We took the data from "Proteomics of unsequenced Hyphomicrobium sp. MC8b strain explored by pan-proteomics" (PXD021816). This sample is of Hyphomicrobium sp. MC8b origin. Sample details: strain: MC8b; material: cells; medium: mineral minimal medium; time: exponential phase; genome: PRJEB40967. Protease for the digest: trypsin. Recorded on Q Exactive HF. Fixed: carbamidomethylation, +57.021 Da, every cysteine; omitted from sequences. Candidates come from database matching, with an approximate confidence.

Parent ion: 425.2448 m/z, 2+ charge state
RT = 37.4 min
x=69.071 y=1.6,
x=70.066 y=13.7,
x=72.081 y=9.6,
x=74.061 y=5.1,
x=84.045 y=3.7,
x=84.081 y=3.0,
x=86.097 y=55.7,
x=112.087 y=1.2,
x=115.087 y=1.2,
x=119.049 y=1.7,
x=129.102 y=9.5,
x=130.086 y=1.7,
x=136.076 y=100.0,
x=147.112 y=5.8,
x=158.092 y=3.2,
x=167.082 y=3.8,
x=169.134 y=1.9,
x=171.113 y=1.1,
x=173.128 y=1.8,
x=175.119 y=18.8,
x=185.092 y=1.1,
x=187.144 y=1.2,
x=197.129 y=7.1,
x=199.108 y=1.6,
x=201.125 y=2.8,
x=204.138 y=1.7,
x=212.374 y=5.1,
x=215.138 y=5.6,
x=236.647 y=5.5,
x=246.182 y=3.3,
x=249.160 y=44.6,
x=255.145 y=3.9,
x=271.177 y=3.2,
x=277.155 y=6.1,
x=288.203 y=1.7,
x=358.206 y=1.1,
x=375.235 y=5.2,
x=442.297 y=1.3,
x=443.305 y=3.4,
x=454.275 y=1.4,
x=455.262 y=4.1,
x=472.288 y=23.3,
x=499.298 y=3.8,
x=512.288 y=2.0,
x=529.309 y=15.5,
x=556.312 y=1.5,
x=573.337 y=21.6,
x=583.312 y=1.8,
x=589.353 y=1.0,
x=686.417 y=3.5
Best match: YLTPSLR
Confidence: 50%
Next best: YITPSLR (50%)
The sequence fits with Ile and with Leu.
Observed mass: 848.475 Da
Fragment ions (best match): 70.07 immonium P, 74.06 immonium T, 86.10 immonium L/I, 112.09 immonium R-NH3, 136.08 immonium Y, 158.09 y1-NH3, 167.08 internal-PS-H2O, 171.11 internal-TP-CO, 173.13 internal-SL-CO, 175.12 y1, 185.09 internal-PS, 187.14 internal-LT-CO, 197.13 internal-LT-H2O, 199.11 internal-TP, 201.13 internal-SL, 215.14 internal-LT, 236.65 y4^2, 249.16 a2, 271.18 y2-NH3, 277.16 b2, 288.20 y2, 358.21 y3-NH3, 375.24 y3, 454.28 y4-H2O, 455.26 y4-NH3, 472.29 y4, 556.31 y5-NH3, 573.34 y5, 686.42 y6